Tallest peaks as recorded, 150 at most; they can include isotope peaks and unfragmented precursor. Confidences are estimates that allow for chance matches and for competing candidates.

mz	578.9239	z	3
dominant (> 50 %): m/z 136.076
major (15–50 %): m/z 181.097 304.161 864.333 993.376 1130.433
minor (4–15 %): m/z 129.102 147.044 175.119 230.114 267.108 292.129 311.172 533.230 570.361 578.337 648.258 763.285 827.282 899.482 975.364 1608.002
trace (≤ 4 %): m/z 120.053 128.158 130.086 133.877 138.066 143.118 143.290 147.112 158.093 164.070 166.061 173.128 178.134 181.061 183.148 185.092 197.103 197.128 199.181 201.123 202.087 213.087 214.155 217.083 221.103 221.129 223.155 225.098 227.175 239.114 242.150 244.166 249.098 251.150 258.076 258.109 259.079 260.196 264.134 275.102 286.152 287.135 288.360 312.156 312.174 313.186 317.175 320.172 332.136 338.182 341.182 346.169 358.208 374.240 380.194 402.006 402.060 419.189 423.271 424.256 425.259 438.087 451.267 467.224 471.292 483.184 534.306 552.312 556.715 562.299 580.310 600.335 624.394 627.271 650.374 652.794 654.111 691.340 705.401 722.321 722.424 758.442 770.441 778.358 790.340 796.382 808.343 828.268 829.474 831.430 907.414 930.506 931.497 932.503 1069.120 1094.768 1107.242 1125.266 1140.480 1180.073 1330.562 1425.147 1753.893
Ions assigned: 136.076 -> imm. Y, 158.093 -> y1-NH3, 173.128 -> LS-CO internal, 175.119 -> y1, 201.123 -> LS internal, 214.155 -> QL-CO internal, 217.083 -> TD internal, 223.155 -> IH-CO internal, 239.114 -> HE-CO internal, 242.150 -> QL internal, 249.098 -> HE-H2O internal, 251.150 -> IH internal, 264.134 -> a2, 267.108 -> HE internal, 275.102 -> b2-NH3, 286.152 -> y2-H2O, 287.135 -> y2-NH3, 292.129 -> b2, 304.161 -> y2, 320.172 -> SIH-H2O internal, 338.182 -> SIH internal, 380.194 -> IHE internal, 419.189 -> y3, 451.267 -> LSIH internal, 467.224 -> SIHE internal, 483.184 -> HETD internal, 533.230 -> y4, 556.715 -> y9-H2O 2+, 648.258 -> y5, 722.321 -> y12 2+, 763.285 -> y6, 864.333 -> y7, 975.364 -> y8-H2O, 993.376 -> y8, 1130.433 -> y9, 1330.562 -> y11
Best hit: YQLSIHETDDNDER - 99%
Modifications: none
Matched intensity: 64%
Source protein: Sodium/potassium-transporting ATPase subunit alpha (G4VGA5)
Location: 482-495
Organism: Schistosoma mansoni
Observed mass: 1733.750 Da

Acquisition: Sampled organism(s): Schistosoma mansoni. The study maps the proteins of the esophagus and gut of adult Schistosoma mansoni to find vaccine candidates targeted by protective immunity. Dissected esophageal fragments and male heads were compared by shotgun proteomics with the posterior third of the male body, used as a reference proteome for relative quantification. The protease here was trypsin.